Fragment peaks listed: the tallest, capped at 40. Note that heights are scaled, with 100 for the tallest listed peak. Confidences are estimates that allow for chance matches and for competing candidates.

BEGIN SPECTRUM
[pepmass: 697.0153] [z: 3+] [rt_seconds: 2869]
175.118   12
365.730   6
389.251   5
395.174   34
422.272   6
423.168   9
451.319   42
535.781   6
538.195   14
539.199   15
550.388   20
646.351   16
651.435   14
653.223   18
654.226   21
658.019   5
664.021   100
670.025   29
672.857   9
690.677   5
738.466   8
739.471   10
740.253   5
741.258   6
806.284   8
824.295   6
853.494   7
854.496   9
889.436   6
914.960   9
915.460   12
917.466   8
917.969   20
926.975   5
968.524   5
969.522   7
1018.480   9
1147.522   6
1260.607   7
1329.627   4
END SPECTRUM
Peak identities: 175.118 (y1 +R) | 389.251 (y3 +TL) | 646.351 (y5 +QE) | 889.436 (y7 +QD) | 1018.480 (y8 +E) | 1147.522 (y9 +E) | 1260.607 (y10 +L) | 535.781 (b6++) | 1329.627 (y11-H3PO4) | 365.730 (b4-H3PO4++) | 422.272 (b5-H3PO4++) | 672.857 (b9-H3PO4++) | 664.021 (parent-H3PO4+++) | 690.677 (parent-H2O+++)
Likeliest peptide: [TMTpro]-SLRS[Phospho]LEEQDQETLR as its M+1 isotope
Assignment confidence: more likely than not, 70%
Close rivals: [TMTpro]-S[Phospho]LRSLEEQDQETLR as its M+1 isotope - less likely, 30%
Protein: Nestin (NES, P48681); Taxon: Homo sapiens

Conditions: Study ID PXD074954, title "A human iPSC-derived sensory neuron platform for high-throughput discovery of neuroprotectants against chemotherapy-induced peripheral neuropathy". Sampled organism(s): Homo sapiens. The sample: run type: fraction series; extract: Fe-NTA phosphopeptide enrichment; fraction: 7. The sample was digested using trypsin. Spectra were acquired by HCD fragmentation; the instrument was Orbitrap Ascend.